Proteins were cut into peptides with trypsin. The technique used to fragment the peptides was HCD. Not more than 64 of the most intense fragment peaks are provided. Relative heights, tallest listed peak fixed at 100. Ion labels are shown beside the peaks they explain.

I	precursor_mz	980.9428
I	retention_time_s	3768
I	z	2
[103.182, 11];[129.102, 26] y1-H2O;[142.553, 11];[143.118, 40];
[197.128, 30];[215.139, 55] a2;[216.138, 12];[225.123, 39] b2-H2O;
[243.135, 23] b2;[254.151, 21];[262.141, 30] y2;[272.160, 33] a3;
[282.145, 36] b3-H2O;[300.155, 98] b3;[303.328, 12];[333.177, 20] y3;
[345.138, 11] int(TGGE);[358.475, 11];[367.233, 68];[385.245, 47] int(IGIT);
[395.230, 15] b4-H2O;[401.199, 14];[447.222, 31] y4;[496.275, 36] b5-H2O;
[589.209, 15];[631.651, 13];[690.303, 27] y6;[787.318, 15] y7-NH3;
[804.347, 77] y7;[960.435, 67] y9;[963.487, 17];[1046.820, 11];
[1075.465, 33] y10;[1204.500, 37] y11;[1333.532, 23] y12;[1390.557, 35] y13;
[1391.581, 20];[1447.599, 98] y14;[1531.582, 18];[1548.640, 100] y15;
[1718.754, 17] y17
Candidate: EIGITGGEEDGVNNENADK (confidence 0.99)
Chemical formula: C78H125N23O36
Precursor mass error: +2.7 ppm
Bond coverage: 14 of 18